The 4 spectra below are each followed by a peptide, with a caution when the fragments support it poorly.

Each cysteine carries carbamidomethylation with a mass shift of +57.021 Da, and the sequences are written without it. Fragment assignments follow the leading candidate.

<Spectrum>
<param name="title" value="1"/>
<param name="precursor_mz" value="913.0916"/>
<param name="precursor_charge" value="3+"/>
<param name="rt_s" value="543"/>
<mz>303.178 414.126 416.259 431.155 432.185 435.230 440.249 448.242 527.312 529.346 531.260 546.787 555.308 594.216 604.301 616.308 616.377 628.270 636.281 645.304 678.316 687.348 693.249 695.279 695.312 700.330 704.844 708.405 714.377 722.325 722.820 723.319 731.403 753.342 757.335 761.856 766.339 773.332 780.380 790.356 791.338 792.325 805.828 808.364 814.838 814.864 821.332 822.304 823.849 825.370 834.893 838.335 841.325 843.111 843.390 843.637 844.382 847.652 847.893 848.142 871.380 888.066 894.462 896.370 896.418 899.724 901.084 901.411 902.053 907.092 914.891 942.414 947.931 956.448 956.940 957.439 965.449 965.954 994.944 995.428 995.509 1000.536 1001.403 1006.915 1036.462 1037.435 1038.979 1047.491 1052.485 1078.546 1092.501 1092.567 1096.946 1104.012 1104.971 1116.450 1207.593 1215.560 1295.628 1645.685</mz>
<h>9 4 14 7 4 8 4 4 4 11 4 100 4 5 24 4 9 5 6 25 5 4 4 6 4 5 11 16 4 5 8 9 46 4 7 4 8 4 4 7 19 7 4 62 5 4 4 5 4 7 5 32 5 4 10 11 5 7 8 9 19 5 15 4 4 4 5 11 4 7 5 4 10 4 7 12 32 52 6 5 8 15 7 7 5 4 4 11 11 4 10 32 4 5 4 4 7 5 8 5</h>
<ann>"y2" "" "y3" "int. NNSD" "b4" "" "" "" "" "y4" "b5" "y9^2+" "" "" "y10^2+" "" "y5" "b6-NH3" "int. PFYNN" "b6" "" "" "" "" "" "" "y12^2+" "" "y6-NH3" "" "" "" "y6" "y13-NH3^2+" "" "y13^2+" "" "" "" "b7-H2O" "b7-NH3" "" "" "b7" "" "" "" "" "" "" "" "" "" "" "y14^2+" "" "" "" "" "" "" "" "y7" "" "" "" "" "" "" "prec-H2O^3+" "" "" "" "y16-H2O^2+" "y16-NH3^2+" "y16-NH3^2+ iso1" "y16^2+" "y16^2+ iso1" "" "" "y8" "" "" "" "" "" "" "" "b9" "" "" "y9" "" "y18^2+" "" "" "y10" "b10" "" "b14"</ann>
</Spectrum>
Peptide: IGTCVNYPFYNNSDPTYN(+0.98)SILQR
Estimated probability: 99%
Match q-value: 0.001 | Order not shown by the fragments: I1-C4, P8-F9, N12-S13, Q22-R23

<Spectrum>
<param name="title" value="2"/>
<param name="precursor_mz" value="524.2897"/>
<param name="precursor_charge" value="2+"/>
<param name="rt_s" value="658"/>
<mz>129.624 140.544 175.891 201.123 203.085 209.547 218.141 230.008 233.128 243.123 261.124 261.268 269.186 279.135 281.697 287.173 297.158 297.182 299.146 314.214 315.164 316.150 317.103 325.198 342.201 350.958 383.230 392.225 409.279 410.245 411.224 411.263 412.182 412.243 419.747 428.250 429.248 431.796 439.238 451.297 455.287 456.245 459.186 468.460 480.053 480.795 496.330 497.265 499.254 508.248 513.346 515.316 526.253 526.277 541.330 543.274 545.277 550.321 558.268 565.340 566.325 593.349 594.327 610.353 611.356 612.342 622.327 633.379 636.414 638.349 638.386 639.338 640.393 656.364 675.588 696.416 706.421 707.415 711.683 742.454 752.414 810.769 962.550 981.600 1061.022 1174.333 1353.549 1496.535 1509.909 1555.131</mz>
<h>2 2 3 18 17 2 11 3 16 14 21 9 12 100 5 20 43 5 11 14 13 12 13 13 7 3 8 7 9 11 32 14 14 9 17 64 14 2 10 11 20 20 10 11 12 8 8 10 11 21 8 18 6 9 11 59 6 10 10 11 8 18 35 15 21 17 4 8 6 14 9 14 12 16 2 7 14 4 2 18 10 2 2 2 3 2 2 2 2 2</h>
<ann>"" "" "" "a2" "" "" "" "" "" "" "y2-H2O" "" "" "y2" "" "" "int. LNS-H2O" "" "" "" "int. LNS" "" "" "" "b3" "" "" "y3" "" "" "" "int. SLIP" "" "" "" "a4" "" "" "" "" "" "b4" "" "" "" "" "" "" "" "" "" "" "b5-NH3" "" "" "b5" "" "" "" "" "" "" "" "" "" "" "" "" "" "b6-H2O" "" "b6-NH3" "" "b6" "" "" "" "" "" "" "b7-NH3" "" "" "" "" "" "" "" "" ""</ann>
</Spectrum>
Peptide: DLLNSLIPY
Estimated probability: 98%
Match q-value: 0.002 | Order not shown by the fragments: D1-L3, P8-Y9

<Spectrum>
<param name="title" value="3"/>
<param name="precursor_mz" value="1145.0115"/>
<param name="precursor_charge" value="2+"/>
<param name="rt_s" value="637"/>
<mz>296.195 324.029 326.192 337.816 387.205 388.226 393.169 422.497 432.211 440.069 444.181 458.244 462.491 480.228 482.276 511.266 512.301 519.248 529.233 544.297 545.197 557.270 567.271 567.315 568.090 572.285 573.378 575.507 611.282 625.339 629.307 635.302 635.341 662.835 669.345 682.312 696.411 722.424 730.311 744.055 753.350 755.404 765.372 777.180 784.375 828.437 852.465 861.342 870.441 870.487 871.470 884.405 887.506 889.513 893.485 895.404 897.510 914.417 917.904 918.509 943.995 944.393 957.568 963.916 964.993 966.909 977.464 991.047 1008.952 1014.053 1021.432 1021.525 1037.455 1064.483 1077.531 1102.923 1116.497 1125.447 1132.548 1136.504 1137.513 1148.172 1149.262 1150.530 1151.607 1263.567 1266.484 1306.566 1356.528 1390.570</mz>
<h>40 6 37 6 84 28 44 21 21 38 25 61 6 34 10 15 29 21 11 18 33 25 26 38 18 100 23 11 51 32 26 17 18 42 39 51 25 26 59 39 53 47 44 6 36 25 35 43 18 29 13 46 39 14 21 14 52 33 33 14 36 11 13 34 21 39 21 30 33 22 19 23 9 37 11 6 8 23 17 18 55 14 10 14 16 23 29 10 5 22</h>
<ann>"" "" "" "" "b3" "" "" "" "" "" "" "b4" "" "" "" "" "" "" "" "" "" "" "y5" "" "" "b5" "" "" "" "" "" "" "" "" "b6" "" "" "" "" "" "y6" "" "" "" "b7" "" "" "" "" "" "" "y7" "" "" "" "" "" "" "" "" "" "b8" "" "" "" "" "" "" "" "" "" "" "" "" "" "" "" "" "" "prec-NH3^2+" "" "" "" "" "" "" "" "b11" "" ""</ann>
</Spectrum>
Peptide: ICLANPN(+0.98)CNTFVMWGFTDK
Estimated probability: 80%
Other contenders: ICLANPNCN(+0.98)TFVMWGFTDK [10%]
These differ only in where the modification sits.

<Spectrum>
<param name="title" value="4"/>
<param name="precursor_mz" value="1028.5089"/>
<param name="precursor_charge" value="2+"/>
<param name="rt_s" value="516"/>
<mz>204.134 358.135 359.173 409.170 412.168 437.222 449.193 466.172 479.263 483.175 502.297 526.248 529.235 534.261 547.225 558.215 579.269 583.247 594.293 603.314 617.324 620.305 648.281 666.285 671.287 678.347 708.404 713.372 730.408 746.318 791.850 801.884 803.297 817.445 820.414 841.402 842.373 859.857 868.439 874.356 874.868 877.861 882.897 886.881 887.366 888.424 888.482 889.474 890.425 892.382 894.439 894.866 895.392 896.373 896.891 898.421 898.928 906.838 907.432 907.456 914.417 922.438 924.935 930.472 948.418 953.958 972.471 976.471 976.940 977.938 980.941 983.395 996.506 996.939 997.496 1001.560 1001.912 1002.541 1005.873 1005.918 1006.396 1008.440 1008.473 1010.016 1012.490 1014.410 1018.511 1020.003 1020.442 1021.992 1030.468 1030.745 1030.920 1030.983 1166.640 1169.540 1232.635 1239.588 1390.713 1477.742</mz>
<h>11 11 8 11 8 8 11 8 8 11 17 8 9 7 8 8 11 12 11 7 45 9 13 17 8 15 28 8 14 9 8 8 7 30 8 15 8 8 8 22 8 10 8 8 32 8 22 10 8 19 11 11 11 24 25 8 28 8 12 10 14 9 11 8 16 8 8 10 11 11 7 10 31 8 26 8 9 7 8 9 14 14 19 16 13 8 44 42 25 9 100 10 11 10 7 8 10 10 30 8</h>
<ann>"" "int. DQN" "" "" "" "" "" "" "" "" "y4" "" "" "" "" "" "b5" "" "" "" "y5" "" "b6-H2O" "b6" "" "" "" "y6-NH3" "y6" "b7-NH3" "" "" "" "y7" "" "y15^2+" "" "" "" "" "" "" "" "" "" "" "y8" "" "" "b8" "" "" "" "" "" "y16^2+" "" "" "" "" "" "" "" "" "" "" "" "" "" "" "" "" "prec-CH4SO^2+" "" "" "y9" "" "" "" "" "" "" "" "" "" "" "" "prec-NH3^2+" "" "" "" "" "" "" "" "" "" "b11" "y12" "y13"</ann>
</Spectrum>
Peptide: FINGM(+15.99)SPEYLASIDQNIK
Estimated probability: 99%
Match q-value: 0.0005 | Order not shown by the fragments: F1-I2, G4-M5, P7-E8, Q15-K18

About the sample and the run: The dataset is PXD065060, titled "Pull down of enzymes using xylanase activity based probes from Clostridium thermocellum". The specimen is from Acetivibrio thermocellus DSM 2360. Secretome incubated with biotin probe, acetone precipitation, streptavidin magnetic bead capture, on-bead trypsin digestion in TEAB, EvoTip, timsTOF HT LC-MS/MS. The peptides result from digestion with trypsin. MS instrument: timsTOF HT.